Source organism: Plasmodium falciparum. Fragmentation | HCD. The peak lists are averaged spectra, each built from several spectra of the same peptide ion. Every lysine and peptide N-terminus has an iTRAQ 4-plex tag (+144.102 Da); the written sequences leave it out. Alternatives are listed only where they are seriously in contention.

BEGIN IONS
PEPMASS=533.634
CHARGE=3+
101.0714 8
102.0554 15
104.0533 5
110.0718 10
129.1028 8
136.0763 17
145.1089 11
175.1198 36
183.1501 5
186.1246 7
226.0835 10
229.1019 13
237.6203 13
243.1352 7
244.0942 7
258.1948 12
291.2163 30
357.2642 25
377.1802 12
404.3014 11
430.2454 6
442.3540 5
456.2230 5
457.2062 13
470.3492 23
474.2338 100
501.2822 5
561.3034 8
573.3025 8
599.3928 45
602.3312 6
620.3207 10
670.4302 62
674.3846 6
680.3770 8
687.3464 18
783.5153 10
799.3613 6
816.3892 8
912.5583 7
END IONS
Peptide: LVLEALENVPSDR
Probability correct: 99%
Monoisotopic mass: 1597.8797 Da
Explained intensity: 74%
Residues whose order the peaks leave open: S11-D12
Ions assigned: y4+ at 474.2338; b5+ at 670.4302; b4+ at 599.3928; y1+ at 175.1198; b2+ at 357.2642; b3+ at 470.3492; y6+ at 687.3464; imm E at 102.0554; y4++ at 237.6203; y4-NH3+ at 457.2062; b1+ at 258.1948; y3+ at 377.1802; intact tag at 145.1089; b6+ at 783.5153; int EN-H2O at 226.0835; y5+ at 573.3025; y7+ at 816.3892; int LE at 243.1352; b7+ at 912.5583; int EN at 244.0942; y7-NH3+ at 799.3613; y4-H2O+ at 456.2230; a3+ at 442.3540